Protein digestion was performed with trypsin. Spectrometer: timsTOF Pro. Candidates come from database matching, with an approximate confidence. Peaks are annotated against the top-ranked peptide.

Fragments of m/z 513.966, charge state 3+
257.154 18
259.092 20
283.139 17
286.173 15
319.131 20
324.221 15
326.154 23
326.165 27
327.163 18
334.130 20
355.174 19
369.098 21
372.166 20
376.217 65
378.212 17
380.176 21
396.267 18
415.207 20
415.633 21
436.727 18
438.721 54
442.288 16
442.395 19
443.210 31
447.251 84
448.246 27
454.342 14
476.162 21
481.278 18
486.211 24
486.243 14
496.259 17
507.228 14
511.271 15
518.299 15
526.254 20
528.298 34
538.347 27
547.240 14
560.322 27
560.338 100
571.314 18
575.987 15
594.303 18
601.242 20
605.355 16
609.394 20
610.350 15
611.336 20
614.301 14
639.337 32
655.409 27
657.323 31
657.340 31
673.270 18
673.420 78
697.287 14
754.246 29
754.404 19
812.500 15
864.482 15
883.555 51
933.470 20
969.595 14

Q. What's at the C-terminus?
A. It is lysine (K).

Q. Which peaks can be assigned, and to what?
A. 376.217 is y3 +TQK; 447.251 is y4 +A; 560.338 is y5 +L; 673.420 is y6 +I; 883.555 is y8 +PL; 443.210 is b4; 657.340 is b6 +LT; 655.409 is y6-H2O; 605.355 is y11-NH3(2+); 639.337 is b6-H2O; 286.173 is a3; 609.394 is internal PLILAT

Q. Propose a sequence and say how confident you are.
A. LAEELTPLILATQK
Confidence: high
Alternative assignments: -

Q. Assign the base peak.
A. m/z 560.338, ion y5, the last 5 residues (LATQK), charge 1+.

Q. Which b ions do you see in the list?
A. b4 and b6.

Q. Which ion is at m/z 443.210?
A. The ion at m/z 443.210 is b4, corresponding to the first 4 residues (LAEE), charge 1+.

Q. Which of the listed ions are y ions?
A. y3, y4, y5, y6 and y8.